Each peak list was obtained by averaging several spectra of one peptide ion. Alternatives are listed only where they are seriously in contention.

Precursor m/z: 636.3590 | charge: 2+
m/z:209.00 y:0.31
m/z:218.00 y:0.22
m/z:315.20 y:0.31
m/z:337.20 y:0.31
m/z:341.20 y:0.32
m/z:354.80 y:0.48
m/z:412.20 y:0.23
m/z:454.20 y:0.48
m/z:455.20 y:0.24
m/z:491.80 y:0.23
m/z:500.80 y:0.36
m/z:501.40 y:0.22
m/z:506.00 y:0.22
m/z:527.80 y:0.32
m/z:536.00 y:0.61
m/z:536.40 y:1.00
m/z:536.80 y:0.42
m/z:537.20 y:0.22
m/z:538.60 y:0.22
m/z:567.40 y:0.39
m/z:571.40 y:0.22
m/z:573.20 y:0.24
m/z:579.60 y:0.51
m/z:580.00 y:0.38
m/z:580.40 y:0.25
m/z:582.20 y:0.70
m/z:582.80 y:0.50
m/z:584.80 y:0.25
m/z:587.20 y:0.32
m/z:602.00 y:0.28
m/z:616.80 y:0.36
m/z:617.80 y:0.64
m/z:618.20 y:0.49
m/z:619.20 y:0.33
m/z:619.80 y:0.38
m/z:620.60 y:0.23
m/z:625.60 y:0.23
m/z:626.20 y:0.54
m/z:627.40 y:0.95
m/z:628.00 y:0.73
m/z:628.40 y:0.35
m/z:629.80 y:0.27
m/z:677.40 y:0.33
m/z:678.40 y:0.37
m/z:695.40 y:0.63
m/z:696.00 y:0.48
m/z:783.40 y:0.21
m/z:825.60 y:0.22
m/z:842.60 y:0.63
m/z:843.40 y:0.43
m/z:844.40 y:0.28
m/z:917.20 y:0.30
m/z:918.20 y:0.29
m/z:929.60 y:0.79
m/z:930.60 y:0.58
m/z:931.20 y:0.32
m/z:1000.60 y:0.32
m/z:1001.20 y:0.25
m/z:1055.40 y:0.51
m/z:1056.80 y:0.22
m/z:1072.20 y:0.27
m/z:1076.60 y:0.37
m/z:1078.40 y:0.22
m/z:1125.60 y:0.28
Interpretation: LSAASFQIVHAK, 99%
Modifications: none
Matched intensity: 33%
Order not shown by the fragments: V9-H10
Annotated peaks: 536.40 -> y10²⁺ | 627.40 -> p-H2O²⁺ | 929.60 -> y8 | 842.60 -> y7 | 695.40 -> y6 | 930.60 -> y8 isotope | 454.20 -> y4 | 843.40 -> y7 isotope | 567.40 -> y5 | 580.00 -> y11²⁺ | 500.80 -> y9²⁺ | 1000.60 -> y9 | 337.20 -> y3-H2O | 1125.60 -> b11 | 491.80 -> y9-H2O²⁺ | 412.20 -> b5-H2O | 218.00 -> y2

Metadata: Organism: Danio rerio. The spectra were recorded with CID fragmentation. Fragment masses are of low resolution, good to about 0.5 m/z.